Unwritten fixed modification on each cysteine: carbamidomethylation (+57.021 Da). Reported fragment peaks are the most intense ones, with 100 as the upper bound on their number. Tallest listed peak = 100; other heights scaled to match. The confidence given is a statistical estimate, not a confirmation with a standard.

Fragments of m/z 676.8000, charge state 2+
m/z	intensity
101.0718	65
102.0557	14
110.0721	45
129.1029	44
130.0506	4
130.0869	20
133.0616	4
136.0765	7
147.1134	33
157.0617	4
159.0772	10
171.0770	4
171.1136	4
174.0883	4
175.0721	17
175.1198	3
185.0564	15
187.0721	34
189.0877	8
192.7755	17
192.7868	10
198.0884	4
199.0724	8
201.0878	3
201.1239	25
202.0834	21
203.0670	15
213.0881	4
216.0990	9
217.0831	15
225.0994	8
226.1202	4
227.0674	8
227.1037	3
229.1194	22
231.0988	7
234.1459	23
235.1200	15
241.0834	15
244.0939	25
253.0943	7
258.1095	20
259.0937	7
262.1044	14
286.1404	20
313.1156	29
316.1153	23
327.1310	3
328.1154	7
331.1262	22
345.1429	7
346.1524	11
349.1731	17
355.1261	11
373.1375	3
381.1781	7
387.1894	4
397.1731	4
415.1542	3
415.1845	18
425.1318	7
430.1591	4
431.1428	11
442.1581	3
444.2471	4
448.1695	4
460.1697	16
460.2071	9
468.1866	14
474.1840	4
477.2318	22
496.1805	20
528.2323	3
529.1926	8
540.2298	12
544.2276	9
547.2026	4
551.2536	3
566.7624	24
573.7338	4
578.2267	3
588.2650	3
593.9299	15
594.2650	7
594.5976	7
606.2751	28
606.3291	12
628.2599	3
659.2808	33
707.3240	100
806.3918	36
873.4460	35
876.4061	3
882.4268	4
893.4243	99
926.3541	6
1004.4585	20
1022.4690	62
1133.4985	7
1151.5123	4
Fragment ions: 147.1134 [y1 +K], 234.1459 [y2 +S], 349.1731 [y3 +D], 477.2318 [y4 +Q], 606.2751 [y5 +E], 707.3240 [y6 +T], 806.3918 [y7 +V], 893.4243 [y8 +S], 1022.4690 [y9 +E], 203.0670 [b2 +N[Deamidated]S], 331.1262 [b3 +Q], 460.1697 [b4 +E], 547.2026 [b5 +S], 129.1029 [y1-H2O], 130.0869 [y1-NH3], 460.2071 [y4-NH3], 588.2650 [y5-H2O], 876.4061 [y8-NH3], 1004.4585 [y9-H2O], 1133.4985 [y10-NH3], 566.7624 [y10-H2O++], 185.0564 [b2-H2O], 313.1156 [b3-H2O], 442.1581 [b4-H2O], 529.1926 [b5-H2O], 628.2599 [b6-H2O], 175.0721 [a2], 189.0877 [int ES-CO], 198.0884 [int SQ-H2O], 199.0724 [int ES-H2O], 201.1239 [int VT], 213.0881 [int TE-H2O], 216.0990 [int SQ], 217.0831 [int ES], 231.0988 [int TE], 244.0939 [int QD], 258.1095 [int QE], 327.1310 [int SQE-H2O], 345.1429 [int SQE], 355.1261 [int EQD-H2O], 373.1375 [int EQD], 474.1840 [int TEQD], 101.0718 [imm Q], 102.0557 [imm E]
Plausible peptides:
1. N[Deamidated]SQESVTEQDSK, probability 80%
2. NSQ[Deamidated]ESVTEQDSK, probability 20%
Same sequence; the site is what is uncertain.

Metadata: The sample was obtained from Homo sapiens. Sample details: material: blood plasma; clinical group: obesity; extract: undepleted plasma digest. The spectra were recorded with HCD fragmentation.